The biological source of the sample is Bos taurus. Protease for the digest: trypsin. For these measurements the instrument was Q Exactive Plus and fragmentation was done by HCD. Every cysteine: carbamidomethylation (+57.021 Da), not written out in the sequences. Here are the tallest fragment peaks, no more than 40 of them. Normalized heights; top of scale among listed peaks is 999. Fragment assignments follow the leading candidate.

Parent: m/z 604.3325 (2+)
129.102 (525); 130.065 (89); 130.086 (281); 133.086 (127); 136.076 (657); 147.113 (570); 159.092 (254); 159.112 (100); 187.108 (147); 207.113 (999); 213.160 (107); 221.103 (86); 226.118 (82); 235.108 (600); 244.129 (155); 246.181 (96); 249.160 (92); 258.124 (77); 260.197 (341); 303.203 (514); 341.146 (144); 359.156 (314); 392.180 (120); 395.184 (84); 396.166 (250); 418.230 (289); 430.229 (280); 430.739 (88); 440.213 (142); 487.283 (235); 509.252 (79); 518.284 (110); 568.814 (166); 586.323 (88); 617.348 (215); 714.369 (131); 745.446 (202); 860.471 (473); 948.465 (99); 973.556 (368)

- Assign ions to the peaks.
  m/z 207.113: a2+
m/z 136.076: imm Y
m/z 235.108: b2+
m/z 147.113: y1+
m/z 129.102: y1-H2O+
m/z 860.471: y7+
m/z 973.556: y8+
m/z 260.197: y2+
m/z 130.086: y1-NH3+
m/z 487.283: y8++
m/z 617.348: y5+
m/z 745.446: y6+
m/z 568.814: y9++
m/z 244.129: int DK
m/z 392.180: int YID
m/z 518.284: y4+
m/z 948.465: b8+
m/z 430.739: y7++

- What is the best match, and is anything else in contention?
    AYIDKVEELK (confidence 99%)

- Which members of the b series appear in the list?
  b2 and b8.

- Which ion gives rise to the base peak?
  The m/z 207.113 peak is a2+, meaning the first 2 residues (AY), charge 1+, minus CO.

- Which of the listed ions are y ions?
  y1, y2, y4, y5, y6, y7, y8 and y9.

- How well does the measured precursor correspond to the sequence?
  The calculated value is m/z 604.3321, and the resulting error is +0.7 ppm.